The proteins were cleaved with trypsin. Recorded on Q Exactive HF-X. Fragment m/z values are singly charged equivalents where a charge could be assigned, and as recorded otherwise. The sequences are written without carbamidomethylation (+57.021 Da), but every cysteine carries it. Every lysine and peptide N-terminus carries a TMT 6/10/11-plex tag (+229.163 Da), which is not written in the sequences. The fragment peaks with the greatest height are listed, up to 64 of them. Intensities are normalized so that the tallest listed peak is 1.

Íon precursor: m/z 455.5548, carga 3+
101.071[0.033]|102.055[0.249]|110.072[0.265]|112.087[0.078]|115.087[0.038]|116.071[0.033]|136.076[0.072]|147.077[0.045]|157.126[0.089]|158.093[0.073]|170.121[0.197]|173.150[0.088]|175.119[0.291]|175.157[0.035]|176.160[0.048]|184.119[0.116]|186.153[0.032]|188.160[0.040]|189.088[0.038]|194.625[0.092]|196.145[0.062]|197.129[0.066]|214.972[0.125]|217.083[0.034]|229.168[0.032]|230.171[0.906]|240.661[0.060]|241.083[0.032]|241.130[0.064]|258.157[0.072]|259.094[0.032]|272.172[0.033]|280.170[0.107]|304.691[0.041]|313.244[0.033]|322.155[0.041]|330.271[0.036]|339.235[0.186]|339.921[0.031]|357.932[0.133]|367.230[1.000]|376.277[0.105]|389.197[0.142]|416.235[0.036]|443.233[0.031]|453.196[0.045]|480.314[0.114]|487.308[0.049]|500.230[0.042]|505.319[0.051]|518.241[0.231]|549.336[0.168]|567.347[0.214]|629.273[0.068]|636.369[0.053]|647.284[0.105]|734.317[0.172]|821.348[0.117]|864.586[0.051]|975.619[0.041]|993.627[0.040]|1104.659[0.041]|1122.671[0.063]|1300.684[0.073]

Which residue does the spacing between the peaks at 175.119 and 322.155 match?
The observed gap, 147.036, agrees with the residue mass of methionine (M) with oxidation, 147.035.

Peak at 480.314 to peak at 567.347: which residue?
The gap comes to 87.033. The residue that fits is serine (S), residue mass 87.032.

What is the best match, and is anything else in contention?
HLSSEEMM(ox)R
Confidence in the match: 90%
Also possible: HLSSEEM(ox)MR 10%
The peaks do not settle the modification site.

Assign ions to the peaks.
175.119 is y1, 322.155 is y2, 453.196 is y3, 367.230 is b1, 184.119 is b1^2+, 480.314 is b2, 240.661 is b2^2+, 567.347 is b3, 158.093 is y1-NH3, 258.157 is y2-CH4SO, 389.197 is y3-CH4SO, 518.241 is y4-CH4SO, 647.284 is y5-CH4SO, 734.317 is y6-CH4SO, 821.348 is y7-CH4SO, 549.336 is b3-H2O, 636.369 is b4-H2O, 339.235 is a1, 102.055 is imm E, 110.072 is imm H, 112.087 is imm R-NH3, 230.171 is intact tag